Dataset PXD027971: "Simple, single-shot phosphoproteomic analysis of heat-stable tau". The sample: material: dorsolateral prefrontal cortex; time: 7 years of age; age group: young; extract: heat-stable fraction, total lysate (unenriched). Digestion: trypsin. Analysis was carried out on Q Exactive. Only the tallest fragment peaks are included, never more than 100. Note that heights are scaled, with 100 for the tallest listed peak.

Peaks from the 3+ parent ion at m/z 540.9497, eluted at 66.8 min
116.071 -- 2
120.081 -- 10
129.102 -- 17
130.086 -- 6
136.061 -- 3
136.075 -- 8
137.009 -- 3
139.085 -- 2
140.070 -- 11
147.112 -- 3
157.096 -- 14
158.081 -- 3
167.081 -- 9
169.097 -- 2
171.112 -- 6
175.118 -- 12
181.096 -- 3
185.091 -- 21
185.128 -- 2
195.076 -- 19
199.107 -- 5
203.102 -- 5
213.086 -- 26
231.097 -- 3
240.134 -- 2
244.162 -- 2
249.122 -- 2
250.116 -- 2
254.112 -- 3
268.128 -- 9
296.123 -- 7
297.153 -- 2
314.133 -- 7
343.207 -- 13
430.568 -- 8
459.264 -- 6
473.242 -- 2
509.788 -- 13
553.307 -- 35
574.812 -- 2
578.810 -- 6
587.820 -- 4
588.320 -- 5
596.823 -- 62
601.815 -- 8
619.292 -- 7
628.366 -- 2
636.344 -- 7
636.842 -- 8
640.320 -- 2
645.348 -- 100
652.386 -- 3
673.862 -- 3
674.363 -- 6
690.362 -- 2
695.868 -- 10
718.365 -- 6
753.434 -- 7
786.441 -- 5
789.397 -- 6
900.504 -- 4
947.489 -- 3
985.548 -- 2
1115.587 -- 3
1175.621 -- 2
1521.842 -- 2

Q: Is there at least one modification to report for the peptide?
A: No modification to report.

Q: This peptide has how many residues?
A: Its length is 15 residues.

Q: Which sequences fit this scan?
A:
#1 ETTPSSTFTGIRPAR - secure

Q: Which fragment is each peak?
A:
120.08	F immonium
157.10	internal-PS-CO
167.08	internal-PS-H2O
169.10	internal-PA
171.11	internal-GI
175.12	y1+
181.10	internal-TP-H2O
185.09	internal-PS
199.11	internal-TP
203.10	a2+
213.09	b2-H2O+
231.10	b2+
249.12	internal-TF
314.13	b3-H2O+
343.21	y3+
430.57	y12+++
459.26	y8++
509.79	y9++
553.31	y10++
587.82	y11-H2O++
588.32	y11-H2O++ isotope
596.82	y11++
636.34	y12-H2O++
636.84	y12-H2O++ isotope
645.35	y12++
652.39	y6-NH3+
695.87	y13++
753.43	y7-NH3+
900.50	y8-NH3+
1175.62	y11-NH3+